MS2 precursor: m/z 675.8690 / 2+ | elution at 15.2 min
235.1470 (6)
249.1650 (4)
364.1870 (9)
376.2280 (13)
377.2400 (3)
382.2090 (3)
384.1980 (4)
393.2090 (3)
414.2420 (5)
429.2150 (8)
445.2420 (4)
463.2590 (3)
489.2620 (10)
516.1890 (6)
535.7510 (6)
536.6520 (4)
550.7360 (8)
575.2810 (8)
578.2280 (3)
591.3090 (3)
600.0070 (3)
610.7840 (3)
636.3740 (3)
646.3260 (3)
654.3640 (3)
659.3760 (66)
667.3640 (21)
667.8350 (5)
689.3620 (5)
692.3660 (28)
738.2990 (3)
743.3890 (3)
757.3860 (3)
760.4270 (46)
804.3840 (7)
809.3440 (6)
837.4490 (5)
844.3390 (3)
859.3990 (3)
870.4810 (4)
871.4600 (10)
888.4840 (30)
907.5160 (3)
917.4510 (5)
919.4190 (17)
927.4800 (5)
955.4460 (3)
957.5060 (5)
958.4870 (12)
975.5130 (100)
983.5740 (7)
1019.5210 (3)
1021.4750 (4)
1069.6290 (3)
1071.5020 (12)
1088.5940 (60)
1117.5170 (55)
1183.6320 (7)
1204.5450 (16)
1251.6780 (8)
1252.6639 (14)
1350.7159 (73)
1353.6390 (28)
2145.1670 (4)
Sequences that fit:
1. VYISQTPAGTSVK (confidence 99%)
Molecular formula: C60H99N15O20; Monoisotopic mass: 1349.7191 Da; Precursor neutral mass: 1349.723 Da; Order not fixed by the main ion series: P7-K13
Peak assignments: 975.5130 is y10; 659.3760 is y7; 1088.5940 is y11; 760.4270 is y8; 888.4840 is y9; 692.3660 is b6; 667.3640 is prec-NH3++; 376.2280 is b3; 958.4870 is y10-NH3; 871.4600 is y9-NH3; 364.1870 is int(YIS); 1251.6780 is y12; 235.1470 is a2; 957.5060 is y10-H2O; 870.4810 is y9-H2O; 445.2420 is b4-H2O; 463.2590 is b4; 591.3090 is b5; 743.3890 is y8-NH3

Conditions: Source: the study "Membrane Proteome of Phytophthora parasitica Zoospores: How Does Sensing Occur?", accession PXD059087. Source species: Phytophthora nicotianae. Digestion was done with trypsin. The data come from timsTOF Pro.